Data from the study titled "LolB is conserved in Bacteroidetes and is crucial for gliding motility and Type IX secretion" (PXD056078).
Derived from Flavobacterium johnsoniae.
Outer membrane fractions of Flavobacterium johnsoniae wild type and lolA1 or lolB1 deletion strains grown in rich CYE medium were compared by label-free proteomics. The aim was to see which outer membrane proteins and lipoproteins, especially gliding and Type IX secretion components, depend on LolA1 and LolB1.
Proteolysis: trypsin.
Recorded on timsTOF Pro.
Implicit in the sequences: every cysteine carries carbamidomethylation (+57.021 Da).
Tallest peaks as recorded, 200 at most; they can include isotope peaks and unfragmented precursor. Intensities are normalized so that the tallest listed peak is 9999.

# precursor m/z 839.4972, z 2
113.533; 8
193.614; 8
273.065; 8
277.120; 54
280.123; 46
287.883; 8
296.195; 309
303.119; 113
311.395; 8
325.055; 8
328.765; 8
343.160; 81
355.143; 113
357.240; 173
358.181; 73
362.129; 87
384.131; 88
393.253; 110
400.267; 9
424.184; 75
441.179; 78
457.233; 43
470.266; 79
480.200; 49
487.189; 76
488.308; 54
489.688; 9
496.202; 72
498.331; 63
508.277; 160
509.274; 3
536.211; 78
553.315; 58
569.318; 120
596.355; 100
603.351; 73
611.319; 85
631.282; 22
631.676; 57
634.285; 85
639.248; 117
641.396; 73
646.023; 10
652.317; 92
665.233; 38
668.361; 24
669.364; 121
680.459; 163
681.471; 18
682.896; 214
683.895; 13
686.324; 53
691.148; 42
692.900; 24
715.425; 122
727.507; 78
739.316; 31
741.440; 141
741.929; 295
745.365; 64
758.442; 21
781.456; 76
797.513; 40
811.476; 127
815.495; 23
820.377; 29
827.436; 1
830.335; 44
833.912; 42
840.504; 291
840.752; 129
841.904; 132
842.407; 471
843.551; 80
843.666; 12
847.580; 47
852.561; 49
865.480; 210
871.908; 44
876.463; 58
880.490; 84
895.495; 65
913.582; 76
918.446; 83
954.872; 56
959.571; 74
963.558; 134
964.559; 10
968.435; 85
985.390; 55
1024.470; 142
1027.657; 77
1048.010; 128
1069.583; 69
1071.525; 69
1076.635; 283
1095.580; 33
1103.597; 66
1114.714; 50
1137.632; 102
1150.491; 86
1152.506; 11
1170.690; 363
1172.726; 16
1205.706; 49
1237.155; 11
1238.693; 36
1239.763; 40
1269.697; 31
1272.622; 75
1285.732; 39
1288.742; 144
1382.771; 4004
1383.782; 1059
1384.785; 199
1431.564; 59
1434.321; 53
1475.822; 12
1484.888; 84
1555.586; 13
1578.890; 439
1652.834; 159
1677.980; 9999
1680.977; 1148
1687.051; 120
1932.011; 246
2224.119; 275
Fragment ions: 488.31 y4, 715.43 y6 +LN, 913.58 y8 +VV, 1170.69 y11 +GSL, 1285.73 y12 +N[Deamidated], 1382.77 y13 +P, 741.44 y14(2+) +V, 1578.89 y15 +P, 296.20 b3 +VPV, 393.25 b4 +P, 508.28 b5 +N[Deamidated], 652.32 b7 +GS, 963.56 b10 +LVV, 1076.64 b11 +L, 682.90 y13-H2O(2+), 781.46 y15-NH3(2+), 1677.98 parent, 964.56 b10 13C, 1383.78 y13 13C, 1384.79 y13 13C2
Best match: VPVPN[Deamidated]GSLVVLNLEVK
Match confidence: 0.85
Alternative assignments: none found
Formula: C77H132N18O23
Calculated mass: 1676.9713 Da
Error: +5.1 ppm
Measured neutral mass: 1676.980 Da
Residues whose order the peaks leave open: G6-S7, L13-K16